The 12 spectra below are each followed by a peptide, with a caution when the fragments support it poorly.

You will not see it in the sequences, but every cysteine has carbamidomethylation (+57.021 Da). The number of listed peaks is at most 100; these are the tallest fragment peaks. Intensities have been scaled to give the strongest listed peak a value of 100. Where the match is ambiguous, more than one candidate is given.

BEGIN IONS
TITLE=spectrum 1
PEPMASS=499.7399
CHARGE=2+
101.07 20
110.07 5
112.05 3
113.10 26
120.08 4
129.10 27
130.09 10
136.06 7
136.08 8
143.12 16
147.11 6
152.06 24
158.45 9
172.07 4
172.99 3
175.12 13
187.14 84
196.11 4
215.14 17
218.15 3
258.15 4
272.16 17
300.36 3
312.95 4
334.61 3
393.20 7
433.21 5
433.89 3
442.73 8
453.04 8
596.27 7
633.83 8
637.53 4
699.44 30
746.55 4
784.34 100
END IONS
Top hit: TLGMYNSGR
Estimated confidence: near certain, 99%
Mass error: +0.1 ppm; Share of listed intensity explained: 49%; Protein's organism: Escherichia coli; Stretches of unproven order: T1-L2, N6-G8
Peak assignments:
* 175.12 = y1+ +R
* 433.21 = y4+ +NSG
* 596.27 = y5+ +Y
* 784.34 = y7+ +GM
* 215.14 = b2+ +TL
* 272.16 = b3+ +G
* 187.14 = a2+
* 136.08 = Imm-Y

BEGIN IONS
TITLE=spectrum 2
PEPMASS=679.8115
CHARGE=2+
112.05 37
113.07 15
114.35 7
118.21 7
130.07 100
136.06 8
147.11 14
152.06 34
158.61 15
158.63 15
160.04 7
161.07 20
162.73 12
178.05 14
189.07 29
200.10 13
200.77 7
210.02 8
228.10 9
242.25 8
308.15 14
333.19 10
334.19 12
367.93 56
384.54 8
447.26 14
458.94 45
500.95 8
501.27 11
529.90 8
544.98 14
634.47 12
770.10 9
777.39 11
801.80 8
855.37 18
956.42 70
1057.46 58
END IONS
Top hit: GMLTTDVESYDK
Estimated confidence: very likely, 90%
Mass error: +1.0 ppm; Share of listed intensity explained: 27%; Protein's organism: Escherichia coli; Stretches of unproven order: G1-M2, D6-D11
Peak assignments:
* 147.11 = y1+ +K
* 855.37 = y7+
* 956.42 = y8+ +T
* 1057.46 = y9+ +T
* 189.07 = b2+ +GM
* 161.07 = a2+

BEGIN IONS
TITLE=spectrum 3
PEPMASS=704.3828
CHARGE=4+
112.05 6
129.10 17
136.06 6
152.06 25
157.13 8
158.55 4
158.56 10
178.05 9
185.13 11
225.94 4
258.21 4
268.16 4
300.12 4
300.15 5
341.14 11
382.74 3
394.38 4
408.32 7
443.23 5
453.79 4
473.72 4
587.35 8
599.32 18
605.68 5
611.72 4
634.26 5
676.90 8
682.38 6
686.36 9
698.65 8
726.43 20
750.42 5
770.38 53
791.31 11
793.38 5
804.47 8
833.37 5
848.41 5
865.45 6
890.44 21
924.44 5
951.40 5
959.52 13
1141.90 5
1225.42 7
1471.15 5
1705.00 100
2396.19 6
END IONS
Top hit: NAREGIEPDQPGVVGPIKQIEALQQK
Estimated confidence: very likely, 90%
Mass error: -0.5 ppm; Share of listed intensity explained: 51%; Protein's organism: Escherichia coli; Stretches of unproven order: N1-E7, P8-Q10, G12-V13, G15-I17, K18-E21, A22-K26
Peak assignments:
* 587.35 = y5+
* 676.90 = y12++
* 726.43 = y13++ +V
* 804.47 = y15++ +GV
* 1705.00 = y16+ +P
* 682.38 = y19+++ +PDQ
* 770.38 = b7+
* 865.45 = b17++
* 129.10 = y1-H2O+
* 157.13 = int. AL-CO
* 185.13 = int. AL
* 300.15 = int. EGI
* 341.14 = int. PDQ

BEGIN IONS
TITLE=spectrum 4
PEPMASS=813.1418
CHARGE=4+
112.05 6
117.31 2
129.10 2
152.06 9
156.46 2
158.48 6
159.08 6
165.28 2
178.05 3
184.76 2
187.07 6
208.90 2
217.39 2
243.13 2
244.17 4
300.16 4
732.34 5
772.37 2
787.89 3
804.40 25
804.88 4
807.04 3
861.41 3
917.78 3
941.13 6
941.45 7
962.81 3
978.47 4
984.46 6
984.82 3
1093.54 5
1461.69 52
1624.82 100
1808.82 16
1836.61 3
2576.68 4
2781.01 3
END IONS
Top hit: DALEAAGLKADSAEVSM[Oxidation]IPSTKADMDAETAPK
Estimated confidence: very likely, 90%
Mass error: -1.5 ppm; Share of listed intensity explained: 35%; Protein's organism: Escherichia coli; Stretches of unproven order: D1-A2, A5-D11, S12-V15, P19-A30, P31-K32
Peak assignments:
* 244.17 = y2+ +PK
* 1461.69 = y14+
* 787.89 = y15++ +I
* 861.41 = y16++ +M[Oxidation]
* 1808.82 = y17+ +S
* 732.34 = y21+++
* 941.13 = y28+++
* 187.07 = b2+ +DA
* 300.16 = b3+ +L
* 129.10 = y1-H2O+
* 978.47 = b20-NH3++
* 159.08 = a2+

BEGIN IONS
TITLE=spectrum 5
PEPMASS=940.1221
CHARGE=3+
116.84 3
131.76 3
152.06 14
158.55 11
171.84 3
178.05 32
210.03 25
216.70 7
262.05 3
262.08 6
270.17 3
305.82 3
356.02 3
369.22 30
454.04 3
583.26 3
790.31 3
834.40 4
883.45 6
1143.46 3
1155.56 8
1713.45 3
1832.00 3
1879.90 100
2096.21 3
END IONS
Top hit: NSTLSALM[Oxidation]PSETSSQISNATNGIEPPR
Estimated confidence: toss-up, 60%
Peak assignments:
* 369.22 = y3+ +PPR
* 883.45 = y8+
* 1155.56 = y11+ +SNA
* 834.40 = b8+

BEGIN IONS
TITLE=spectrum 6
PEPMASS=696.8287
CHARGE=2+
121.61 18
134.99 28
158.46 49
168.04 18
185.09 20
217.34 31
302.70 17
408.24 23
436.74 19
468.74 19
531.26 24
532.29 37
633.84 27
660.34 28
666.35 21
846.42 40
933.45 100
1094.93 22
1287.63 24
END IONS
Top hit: TTEQSWQQQTR
Estimated confidence: near certain, 99%
Mass error: -0.1 ppm; Share of listed intensity explained: 44%; Protein's organism: Escherichia coli; Stretches of unproven order: T1-E3, Q8-R11
Peak assignments:
* 532.29 = y4+
* 660.34 = y5+ +Q
* 846.42 = y6+ +W
* 933.45 = y7+ +S
* 531.26 = y8++ +Q
* 185.09 = b2-H2O+

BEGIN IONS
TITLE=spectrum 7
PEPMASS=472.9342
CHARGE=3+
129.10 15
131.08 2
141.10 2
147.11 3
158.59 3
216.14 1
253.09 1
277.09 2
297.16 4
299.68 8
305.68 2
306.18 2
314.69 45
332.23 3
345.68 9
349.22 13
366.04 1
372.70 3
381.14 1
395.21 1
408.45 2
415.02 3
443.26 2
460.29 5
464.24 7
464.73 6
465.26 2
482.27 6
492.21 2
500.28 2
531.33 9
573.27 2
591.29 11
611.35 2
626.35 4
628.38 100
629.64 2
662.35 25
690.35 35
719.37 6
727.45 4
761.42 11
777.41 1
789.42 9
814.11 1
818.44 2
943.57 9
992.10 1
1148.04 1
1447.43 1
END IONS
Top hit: M[Oxidation]ESKVVVPAQGKK
Estimated confidence: near certain, 99%
Mass error: +0.1 ppm; Share of listed intensity explained: 74%; Protein's organism: Escherichia coli; Stretches of unproven order: M1-E2, S3-K4, G11-K12
Peak assignments:
* 147.11 = y1+ +K
* 332.23 = y3+ +GK
* 460.29 = y4+ +Q
* 531.33 = y5+ +A
* 628.38 = y6+ +P
* 314.69 = y6++
* 727.45 = y7+ +V
* 277.09 = b2+ +M[Oxidation]E
* 492.21 = b4+ +SK
* 690.35 = b6+ +VV
* 345.68 = b6++
* 789.42 = b7+ +V
* 395.21 = b7++
* 129.10 = y1-H2O+
* 443.26 = y4-NH3+
* 611.35 = y6-NH3+
* 306.18 = y6-NH3++
* 573.27 = b5-H2O+
* 626.35 = b6-CH4SO+
* 662.35 = a6+
* 216.14 = int. SK
* 297.16 = int. PAQ
* 482.27 = int. PAQGK

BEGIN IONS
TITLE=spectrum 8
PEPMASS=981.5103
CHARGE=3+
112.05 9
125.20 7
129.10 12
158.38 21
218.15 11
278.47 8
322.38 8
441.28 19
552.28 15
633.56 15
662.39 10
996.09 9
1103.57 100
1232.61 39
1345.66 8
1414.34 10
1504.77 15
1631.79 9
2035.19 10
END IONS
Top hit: LAKQPMAESELLQGTLEPTNEPYAIAK
Estimated confidence: toss-up, 60%
Peak assignments:
* 218.15 = y2+ +AK
* 662.39 = y6+
* 1103.57 = y10+
* 552.28 = y10++
* 1232.61 = y11+ +E
* 441.28 = b4+
* 129.10 = y1-H2O+

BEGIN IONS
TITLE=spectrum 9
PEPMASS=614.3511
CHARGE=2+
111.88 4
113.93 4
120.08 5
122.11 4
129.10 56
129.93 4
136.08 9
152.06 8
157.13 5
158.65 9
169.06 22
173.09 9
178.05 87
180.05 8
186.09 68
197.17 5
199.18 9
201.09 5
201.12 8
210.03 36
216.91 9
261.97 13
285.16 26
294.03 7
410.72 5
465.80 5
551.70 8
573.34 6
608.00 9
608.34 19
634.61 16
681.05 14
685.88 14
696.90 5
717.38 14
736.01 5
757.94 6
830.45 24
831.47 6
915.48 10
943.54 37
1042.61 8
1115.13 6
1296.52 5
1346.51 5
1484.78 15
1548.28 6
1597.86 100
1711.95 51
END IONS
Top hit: GQVLIDGVDIAK
Estimated confidence: very likely, 90%
Mass error: +0.5 ppm; Share of listed intensity explained: 34%; Protein's organism: Escherichia coli; Stretches of unproven order: G1-Q2, D6-K12
Peak assignments:
* 717.38 = y7+
* 830.45 = y8+ +I
* 943.54 = y9+ +L
* 1042.61 = y10+ +V
* 186.09 = b2+ +GQ
* 285.16 = b3+ +V
* 129.10 = y1-H2O+
* 201.12 = y2-NH3+
* 169.06 = b2-NH3+
* 608.34 = b6-H2O+

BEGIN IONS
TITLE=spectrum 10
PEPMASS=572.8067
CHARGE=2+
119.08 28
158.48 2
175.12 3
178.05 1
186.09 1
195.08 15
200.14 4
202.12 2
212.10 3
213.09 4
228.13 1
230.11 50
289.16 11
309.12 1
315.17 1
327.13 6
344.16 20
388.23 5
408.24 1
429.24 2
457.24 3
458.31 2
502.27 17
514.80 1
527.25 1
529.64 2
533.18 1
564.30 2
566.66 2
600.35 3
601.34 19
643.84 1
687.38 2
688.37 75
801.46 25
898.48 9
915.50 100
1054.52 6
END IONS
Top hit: TQNLSVNVGGR
Estimated confidence: near certain, 99%
Mass error: -0.7 ppm; Share of listed intensity explained: 84%; Protein's organism: Escherichia coli; Stretches of unproven order: T1-Q2
Peak assignments:
* 175.12 = y1+ +R
* 289.16 = y3+ +GG
* 388.23 = y4+ +V
* 502.27 = y5+ +N
* 601.34 = y6+ +V
* 688.37 = y7+ +S
* 801.46 = y8+ +L
* 915.50 = y9+ +N
* 230.11 = b2+ +TQ
* 344.16 = b3+ +N
* 457.24 = b4+ +L
* 898.48 = y9-NH3+
* 212.10 = b2-H2O+
* 213.09 = b2-NH3+
* 327.13 = b3-NH3+
* 527.25 = b5-NH3+
* 202.12 = a2+
* 429.24 = a4+
* 564.30 = p-NH3++
* 200.14 = int. NL-CO
* 228.13 = int. NL
* 315.17 = int. NLS

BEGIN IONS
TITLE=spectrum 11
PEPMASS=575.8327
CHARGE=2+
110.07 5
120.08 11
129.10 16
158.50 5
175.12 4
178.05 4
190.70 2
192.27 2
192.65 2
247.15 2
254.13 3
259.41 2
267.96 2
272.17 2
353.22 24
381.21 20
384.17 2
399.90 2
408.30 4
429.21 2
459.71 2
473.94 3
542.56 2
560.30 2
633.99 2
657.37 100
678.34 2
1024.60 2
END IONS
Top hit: [Gln->pyro-Glu]-QGVIIPTANVR
Estimated confidence: very likely, 90%
Mass error: +0.2 ppm; Share of listed intensity explained: 65%; Protein's organism: Escherichia coli; Stretches of unproven order: Q1-I4, T7-V10
Peak assignments:
* 175.12 = y1+ +R
* 560.30 = y5+
* 657.37 = y6+ +P
* 381.21 = b4+
* 353.22 = a4+

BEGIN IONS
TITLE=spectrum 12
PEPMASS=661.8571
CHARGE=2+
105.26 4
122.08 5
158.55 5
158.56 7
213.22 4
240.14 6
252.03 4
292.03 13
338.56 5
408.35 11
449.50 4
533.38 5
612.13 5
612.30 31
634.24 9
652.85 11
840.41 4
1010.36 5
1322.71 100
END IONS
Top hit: [Gln->pyro-Glu]-QKVTDVEGKHAK
Estimated confidence: toss-up, 60%
Peak assignments:
* 240.14 = b2+ +[Gln->pyro-Glu]-QK
* 840.41 = b8+
* 652.85 = p-H2O++
* 1322.71 = p+

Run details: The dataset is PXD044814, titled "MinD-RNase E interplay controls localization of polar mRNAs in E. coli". Source organism: Escherichia coli. The protease here was trypsin. Note that the instrument was Q Exactive Plus. Fragment peaks have been charge-reduced to 1+ wherever their charge could be determined.